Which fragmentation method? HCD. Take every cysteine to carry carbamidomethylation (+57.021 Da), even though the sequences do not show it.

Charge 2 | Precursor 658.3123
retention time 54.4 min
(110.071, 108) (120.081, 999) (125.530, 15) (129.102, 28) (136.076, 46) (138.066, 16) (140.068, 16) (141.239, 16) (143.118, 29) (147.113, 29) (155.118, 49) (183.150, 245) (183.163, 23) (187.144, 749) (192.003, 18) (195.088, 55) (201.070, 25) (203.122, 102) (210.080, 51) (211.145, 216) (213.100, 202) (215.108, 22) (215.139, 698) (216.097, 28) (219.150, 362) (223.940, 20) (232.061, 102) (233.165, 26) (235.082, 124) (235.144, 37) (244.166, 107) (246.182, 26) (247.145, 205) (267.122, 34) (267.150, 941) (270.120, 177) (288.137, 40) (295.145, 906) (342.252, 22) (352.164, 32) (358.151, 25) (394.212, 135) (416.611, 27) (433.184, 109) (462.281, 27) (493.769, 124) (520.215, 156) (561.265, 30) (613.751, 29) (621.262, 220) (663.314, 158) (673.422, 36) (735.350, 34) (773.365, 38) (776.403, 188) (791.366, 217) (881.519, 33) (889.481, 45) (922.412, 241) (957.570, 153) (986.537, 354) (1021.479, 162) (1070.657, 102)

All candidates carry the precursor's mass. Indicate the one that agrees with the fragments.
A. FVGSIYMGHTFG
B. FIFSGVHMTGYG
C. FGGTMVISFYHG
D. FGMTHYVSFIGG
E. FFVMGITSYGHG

E
The number of matched b and y ions is 1 for A, 0 for B, 1 for C, 0 for D and 10 for E.

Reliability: 99%
Fragment assignments: 213.100 = y2+, 270.120 = y3+, 433.184 = y4+, 520.215 = y5+, 621.262 = y6+, 791.366 = y8+, 922.412 = y9+, 1021.479 = y10+, 295.145 = b2+, 394.212 = b3+, 195.088 = y2-H2O+, 773.365 = y8-H2O+, 267.150 = a2+, 187.144 = internal-IT-CO, 215.139 = internal-IT, 219.150 = internal-FV-CO, 247.145 = internal-FV, 288.137 = internal-VMG, 358.151 = internal-YGH, 110.071 = H immonium, 120.081 = F immonium, 136.076 = Y immonium